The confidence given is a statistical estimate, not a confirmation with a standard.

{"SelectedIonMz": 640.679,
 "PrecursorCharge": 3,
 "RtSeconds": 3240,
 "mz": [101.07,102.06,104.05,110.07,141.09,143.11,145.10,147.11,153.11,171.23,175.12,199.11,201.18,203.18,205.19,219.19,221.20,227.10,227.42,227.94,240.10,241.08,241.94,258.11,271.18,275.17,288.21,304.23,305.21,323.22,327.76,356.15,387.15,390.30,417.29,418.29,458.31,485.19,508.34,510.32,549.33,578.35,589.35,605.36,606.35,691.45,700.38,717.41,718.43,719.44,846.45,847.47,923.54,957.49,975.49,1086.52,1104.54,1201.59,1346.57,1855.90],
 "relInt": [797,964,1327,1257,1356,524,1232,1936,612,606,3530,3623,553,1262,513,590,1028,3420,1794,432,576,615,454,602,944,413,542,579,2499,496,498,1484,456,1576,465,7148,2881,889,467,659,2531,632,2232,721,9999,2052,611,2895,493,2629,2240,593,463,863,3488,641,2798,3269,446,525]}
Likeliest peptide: [iTRAQ8plex]-IMGIPEEEQMGLLR, 99%
Elemental formula: C76[13C]7H142N21[15N]O25S2; Theoretical neutral mass: 1919.0163 Da; Matched intensity: 72%; Bonds covered: 12 of 13; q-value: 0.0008; Measured neutral mass: 1919.015 Da
Annotated peaks: 101.07 (imm Q); 102.06 (imm E); 104.05 (imm M); 175.12 (y1); 199.11 (internal-PE-CO); 227.10 (internal-PE); 271.18 (y2-NH3); 288.21 (y2); 356.15 (internal-PEE); 387.15 (internal-EEQ); 390.30 (a1); 418.29 (b1); 458.31 (y4); 485.19 (internal-PEEE); 549.33 (b2); 578.35 (a3); 589.35 (y5); 606.35 (b3); 691.45 (a4); 700.38 (y6-NH3); 717.41 (y6); 719.44 (b4); 846.45 (y7); 957.49 (y8-H2O); 975.49 (y8); 1086.52 (y9-H2O); 1104.54 (y9); 1201.59 (y10)

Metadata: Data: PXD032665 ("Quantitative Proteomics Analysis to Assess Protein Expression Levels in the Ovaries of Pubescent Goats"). The analysed material came from Capra hircus. Recorded for this sample: strain: Anhui white goat; material: ovary; itraq mix: prepubertal and pubertal ovaries. The protein sample was treated with trypsin for digestion. The mass spectrometer used for acquisition was Q Exactive HF.